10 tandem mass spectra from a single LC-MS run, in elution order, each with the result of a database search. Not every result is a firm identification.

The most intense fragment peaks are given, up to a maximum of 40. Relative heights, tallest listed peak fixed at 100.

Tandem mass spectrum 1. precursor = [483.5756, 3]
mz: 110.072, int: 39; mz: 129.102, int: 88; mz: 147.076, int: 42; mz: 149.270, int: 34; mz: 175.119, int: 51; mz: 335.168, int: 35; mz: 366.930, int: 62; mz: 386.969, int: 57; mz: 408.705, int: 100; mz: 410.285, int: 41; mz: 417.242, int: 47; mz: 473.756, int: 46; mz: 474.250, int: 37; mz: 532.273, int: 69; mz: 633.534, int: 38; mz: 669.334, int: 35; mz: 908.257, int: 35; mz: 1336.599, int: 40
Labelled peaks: {"y1": 175.12, "y3": 417.24, "y4": 532.27, "y5": 669.33, "y5++": 335.17, "y6++": 408.71, "a2": 147.08, "imm(H)": 110.07}
ID: SSSKKDFHDIER
Probability correct: 0.90

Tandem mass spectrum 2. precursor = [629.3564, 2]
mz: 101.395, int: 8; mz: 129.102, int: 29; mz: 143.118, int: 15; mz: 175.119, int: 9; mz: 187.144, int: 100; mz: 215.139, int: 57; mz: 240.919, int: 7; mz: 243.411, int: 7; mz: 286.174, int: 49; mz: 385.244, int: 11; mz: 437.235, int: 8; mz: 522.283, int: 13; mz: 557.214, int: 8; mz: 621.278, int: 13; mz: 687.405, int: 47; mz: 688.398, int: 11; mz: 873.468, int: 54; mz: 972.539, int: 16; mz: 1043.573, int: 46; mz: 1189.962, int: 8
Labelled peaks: {"y6": 687.41, "y8": 873.47, "y8++": 437.24, "y9": 972.54, "y10": 1043.57, "y10++": 522.28, "b2": 215.14, "b3": 286.17, "b4": 385.24, "y1-H2O": 129.10, "a2": 187.14}
ID: TIAVGEPSDKLK
Probability correct: 0.90

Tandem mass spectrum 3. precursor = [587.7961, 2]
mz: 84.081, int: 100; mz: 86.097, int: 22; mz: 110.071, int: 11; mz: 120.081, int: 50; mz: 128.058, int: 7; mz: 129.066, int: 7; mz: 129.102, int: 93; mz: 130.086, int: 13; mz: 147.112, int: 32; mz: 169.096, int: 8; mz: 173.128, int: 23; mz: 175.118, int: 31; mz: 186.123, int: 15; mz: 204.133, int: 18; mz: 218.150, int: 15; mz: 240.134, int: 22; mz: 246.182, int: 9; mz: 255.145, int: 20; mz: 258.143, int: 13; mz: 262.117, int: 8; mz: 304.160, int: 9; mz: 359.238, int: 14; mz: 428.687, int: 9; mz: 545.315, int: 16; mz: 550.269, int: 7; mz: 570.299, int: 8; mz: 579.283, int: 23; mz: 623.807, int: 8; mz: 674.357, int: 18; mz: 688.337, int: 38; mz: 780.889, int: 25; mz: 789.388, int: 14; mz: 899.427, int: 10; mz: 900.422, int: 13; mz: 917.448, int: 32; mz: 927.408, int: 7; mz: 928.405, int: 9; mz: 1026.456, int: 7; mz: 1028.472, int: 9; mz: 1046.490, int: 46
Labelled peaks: {"y1": 175.12, "y3": 359.24, "y4": 545.32, "y5": 674.36, "y6": 789.39, "y7": 917.45, "y8": 1046.49, "b2": 258.14, "y7-H2O": 899.43, "y7-NH3": 900.42, "y8-H2O": 1028.47, "b2-H2O": 240.13, "prec-NH3++": 579.28, "imm(K-NH3)": 84.08, "imm(L/I)": 86.10}
ID: KEQDEWALR
Probability correct: 0.99

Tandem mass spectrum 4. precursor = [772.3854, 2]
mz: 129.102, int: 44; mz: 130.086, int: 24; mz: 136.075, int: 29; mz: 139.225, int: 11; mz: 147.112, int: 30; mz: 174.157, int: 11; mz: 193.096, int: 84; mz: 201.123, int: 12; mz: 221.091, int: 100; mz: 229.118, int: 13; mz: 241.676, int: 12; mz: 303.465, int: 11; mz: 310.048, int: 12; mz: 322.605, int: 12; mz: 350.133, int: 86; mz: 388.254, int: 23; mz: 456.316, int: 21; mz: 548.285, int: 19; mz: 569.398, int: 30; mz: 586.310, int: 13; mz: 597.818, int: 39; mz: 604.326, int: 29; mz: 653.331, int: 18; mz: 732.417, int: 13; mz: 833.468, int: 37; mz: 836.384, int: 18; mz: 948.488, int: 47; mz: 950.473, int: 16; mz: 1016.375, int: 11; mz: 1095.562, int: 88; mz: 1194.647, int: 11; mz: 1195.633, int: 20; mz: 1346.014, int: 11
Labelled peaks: {"y1": 147.11, "y4": 388.25, "y6": 604.33, "y7": 732.42, "y8": 833.47, "y9": 948.49, "y10": 1095.56, "y10++": 548.29, "y11++": 597.82, "b2": 221.09, "b3": 350.13, "y1-H2O": 129.10, "y1-NH3": 130.09, "y6-H2O": 586.31, "y12-H2O++": 653.33, "a2": 193.10, "internal-EV-CO": 201.12, "internal-EV": 229.12, "imm(Y)": 136.08}
ID: GYEVFDTKTDGAIK
Probability correct: 0.99

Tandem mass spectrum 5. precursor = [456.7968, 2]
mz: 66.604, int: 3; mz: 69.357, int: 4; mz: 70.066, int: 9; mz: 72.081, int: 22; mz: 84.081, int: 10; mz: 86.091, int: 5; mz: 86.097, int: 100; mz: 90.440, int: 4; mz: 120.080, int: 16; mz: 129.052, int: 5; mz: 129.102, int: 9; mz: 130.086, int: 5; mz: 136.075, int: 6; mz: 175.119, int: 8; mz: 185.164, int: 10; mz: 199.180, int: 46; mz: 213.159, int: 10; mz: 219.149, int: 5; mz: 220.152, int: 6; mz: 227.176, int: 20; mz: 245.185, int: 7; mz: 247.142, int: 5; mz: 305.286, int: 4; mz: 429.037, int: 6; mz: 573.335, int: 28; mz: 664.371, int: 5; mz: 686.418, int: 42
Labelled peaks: {"y1": 175.12, "y5": 573.34, "y6": 686.42, "b2": 227.18, "a2": 199.18, "internal-VL-CO": 185.16, "internal-VL": 213.16, "imm(V)": 72.08, "imm(L/I)": 86.10}
ID: ILIDVLAR
Probability correct: 0.90

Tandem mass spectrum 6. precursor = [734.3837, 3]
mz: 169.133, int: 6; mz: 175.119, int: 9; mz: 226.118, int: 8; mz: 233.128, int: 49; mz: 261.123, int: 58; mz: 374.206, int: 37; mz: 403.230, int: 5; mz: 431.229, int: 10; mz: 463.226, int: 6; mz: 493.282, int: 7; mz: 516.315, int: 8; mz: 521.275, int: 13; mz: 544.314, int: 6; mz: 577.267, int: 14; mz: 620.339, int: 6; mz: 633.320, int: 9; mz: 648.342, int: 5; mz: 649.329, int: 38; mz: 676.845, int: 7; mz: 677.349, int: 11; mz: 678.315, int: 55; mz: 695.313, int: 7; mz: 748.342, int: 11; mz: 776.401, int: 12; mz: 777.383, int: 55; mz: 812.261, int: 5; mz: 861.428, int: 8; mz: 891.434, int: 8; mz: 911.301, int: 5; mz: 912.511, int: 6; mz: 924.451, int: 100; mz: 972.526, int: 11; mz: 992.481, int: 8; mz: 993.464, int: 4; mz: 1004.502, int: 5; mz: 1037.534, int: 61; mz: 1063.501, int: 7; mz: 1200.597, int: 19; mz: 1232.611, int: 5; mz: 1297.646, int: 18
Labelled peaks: {"y1": 175.12, "b2": 261.12, "a2": 233.13}
ID: M(+15.99)INVLIVEDDPMVGELNKR
Probability correct: 0.30
Competing matches: MINVLIVEDDPM(+15.99)VGELNKR (confidence 0.25)
Too few site-determining ions to place the modification firmly.
Probable co-eluting peptide: GIPYLFVTNNSSR/2 at m/z 734.38, with b4 431.23, y4 463.23, b5 544.31, y5 577.27, y6 678.32, y7 777.38, y8 924.45, y9 1037.53, y10 1200.60, y11 1297.65

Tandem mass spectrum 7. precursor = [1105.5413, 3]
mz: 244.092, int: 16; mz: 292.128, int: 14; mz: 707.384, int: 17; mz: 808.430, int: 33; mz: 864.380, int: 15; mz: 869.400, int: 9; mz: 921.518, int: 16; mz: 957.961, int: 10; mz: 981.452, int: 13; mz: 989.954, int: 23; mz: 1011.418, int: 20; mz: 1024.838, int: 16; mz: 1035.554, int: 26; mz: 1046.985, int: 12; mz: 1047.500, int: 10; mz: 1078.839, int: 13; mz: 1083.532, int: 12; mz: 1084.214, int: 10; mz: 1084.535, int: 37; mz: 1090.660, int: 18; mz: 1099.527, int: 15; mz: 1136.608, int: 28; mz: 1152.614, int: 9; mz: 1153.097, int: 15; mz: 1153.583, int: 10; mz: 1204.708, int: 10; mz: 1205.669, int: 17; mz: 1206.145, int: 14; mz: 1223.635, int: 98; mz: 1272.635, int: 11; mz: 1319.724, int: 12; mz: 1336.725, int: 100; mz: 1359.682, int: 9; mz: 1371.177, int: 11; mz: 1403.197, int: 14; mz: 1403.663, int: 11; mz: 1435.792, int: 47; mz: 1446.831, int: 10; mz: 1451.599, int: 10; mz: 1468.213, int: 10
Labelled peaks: {"y7": 707.38, "y8": 808.43, "y9": 921.52, "y10": 1035.55, "y11": 1136.61, "y12": 1223.64, "y13": 1336.73, "y14": 1435.79, "y21++": 1152.61, "b2": 244.09, "b8": 864.38, "b9": 1011.42, "b13": 1451.60, "b17++": 989.95, "b17-NH3++": 981.45, "prec-CH4SO+++": 1084.21, "prec-H2O+++": 1099.53}
ID: ENPVASHEM(+15.99)PLDDWNKVISTNLTGAFLGSR
Probability correct: 0.90

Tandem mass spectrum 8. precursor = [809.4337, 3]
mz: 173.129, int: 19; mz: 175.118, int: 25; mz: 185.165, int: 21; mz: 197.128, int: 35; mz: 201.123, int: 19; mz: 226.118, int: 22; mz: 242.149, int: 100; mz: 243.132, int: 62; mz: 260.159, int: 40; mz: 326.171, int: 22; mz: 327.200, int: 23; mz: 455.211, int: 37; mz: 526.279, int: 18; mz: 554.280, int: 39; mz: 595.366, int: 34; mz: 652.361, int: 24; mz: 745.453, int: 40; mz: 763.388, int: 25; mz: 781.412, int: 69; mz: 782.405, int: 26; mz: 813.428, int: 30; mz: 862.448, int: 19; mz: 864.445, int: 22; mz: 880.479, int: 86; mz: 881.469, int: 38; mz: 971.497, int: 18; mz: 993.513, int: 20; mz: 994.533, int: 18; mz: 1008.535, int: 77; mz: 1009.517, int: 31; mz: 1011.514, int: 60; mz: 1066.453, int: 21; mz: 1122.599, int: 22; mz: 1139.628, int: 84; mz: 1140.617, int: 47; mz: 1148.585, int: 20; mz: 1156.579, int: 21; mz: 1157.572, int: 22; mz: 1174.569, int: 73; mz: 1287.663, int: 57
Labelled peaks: {"y2": 260.16, "y7": 813.43, "y10": 1139.63, "b7": 763.39, "b8": 864.45, "b9": 1011.51, "b10": 1174.57, "b11": 1287.66, "y2-H2O": 242.15, "y2-NH3": 243.13, "y10-NH3": 1122.60, "y20-NH3++": 1148.59, "b9-H2O": 993.51, "b10-H2O": 1156.58, "b10-NH3": 1157.57, "a2": 201.12, "internal-PLD": 326.17, "internal-PTK": 327.20, "internal-PLDE": 455.21, "internal-PLDEV": 554.28, "internal-PTKPLD": 652.36}
ID: IDKGTTFTFYIPTKPLDEVQI
Probability correct: 0.90

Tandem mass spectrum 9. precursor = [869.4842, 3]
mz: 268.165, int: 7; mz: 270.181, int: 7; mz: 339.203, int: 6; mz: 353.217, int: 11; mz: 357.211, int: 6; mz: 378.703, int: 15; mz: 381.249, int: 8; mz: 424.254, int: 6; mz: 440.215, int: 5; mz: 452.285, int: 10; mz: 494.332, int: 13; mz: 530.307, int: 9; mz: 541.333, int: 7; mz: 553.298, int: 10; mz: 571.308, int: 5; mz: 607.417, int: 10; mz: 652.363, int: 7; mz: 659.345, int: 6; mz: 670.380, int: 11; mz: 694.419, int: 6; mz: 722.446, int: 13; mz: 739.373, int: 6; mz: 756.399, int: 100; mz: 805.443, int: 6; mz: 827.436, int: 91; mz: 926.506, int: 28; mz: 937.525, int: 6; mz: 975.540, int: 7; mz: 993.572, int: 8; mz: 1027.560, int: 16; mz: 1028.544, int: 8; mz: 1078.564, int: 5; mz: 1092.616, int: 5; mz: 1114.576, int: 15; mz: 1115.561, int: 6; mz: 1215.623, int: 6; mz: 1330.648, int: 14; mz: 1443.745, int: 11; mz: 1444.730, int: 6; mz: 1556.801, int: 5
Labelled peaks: {"y4": 530.31, "y5": 659.35, "y6": 756.40, "y6++": 378.70, "y7": 827.44, "y8": 926.51, "y9": 1027.56, "y10": 1114.58, "y11": 1215.62, "y12": 1330.65, "y13": 1443.75, "y14": 1556.80, "b3": 270.18, "b4": 357.21, "b6": 541.33, "b7": 670.38, "b10": 937.53, "y6-NH3": 739.37, "b4-H2O": 339.20, "b5-H2O": 452.29, "b7-H2O": 652.36, "internal-PGI": 268.17, "internal-PGIL": 381.25, "internal-PGILL": 494.33, "internal-PGILLI": 607.42}
ID: GLVSLAEPGILLIDTSTVAPELNQR
Probability correct: 0.99

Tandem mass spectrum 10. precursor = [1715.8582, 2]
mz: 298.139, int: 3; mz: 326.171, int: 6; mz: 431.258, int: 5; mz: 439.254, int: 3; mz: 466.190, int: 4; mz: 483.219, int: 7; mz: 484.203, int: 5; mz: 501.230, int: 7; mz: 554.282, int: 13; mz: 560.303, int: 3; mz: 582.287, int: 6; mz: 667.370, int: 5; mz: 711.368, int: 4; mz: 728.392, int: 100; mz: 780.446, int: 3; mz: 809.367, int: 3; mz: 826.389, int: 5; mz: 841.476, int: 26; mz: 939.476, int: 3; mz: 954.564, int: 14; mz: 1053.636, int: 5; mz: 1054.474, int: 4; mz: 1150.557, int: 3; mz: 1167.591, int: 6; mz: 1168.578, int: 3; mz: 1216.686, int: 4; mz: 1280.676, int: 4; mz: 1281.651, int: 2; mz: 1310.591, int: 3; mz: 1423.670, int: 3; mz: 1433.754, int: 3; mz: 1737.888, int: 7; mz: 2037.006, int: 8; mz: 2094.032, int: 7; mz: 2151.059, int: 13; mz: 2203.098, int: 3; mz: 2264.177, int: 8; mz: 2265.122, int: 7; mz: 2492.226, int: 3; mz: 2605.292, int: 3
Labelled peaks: {"y4": 431.26, "y5": 560.30, "y7": 728.39, "y8": 841.48, "y9": 954.56, "y10": 1053.64, "y11": 1216.69, "y16": 1737.89, "y19": 2037.01, "y20": 2094.03, "y21": 2151.06, "y22": 2264.18, "y24": 2492.23, "y25": 2605.29, "b5": 501.23, "b8": 826.39, "b9": 939.48, "b11": 1167.59, "b12": 1280.68, "y7-NH3": 711.37, "b5-H2O": 483.22, "b5-NH3": 484.20, "b8-NH3": 809.37, "b11-NH3": 1150.56, "internal-PAE": 298.14, "internal-PEV": 326.17, "internal-LPEV": 439.25, "internal-PEVLD": 554.28, "internal-PAENAV": 582.29}
ID: SADNLPEVLDILGGPSDGTFSEYVIIPAENAVK
Probability correct: 0.90

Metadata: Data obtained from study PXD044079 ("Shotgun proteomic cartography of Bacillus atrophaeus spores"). The sample was sourced from Bacillus atrophaeus ATCC 9372. Conditions of this sample: strain: ATCC 9372; material: spores; extract: SDS-PAGE single band, trypsin digest. The protease used was trypsin. Instrument used: Q Exactive HF.